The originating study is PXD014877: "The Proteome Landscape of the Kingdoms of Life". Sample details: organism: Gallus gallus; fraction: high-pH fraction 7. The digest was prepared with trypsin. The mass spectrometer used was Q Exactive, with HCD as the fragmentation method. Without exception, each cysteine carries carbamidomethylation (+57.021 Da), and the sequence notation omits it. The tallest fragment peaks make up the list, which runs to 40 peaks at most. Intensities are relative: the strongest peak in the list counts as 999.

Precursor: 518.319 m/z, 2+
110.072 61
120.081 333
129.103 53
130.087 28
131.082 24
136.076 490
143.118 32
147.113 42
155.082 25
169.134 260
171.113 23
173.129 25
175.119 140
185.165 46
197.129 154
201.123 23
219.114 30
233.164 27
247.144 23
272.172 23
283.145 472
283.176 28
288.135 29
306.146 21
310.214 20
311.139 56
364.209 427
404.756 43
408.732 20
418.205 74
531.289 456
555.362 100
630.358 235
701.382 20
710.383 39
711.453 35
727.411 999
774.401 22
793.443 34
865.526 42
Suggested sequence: VAGPGVGLIPR (good, 85%) or anything else (speculative, 15%)
Modifications: none; Share of listed intensity explained: 9%; Cleavages seen: 6 of 10; Neutral mass: 1034.623 Da; Order not fixed by the main ion series: V1-A2, G5-V6, G7-I9
Peak assignments: a2 143.118, b2 171.113, y1 175.119, y2 272.172, y8++ 404.756, y5 555.362, y7 711.453, y9 865.526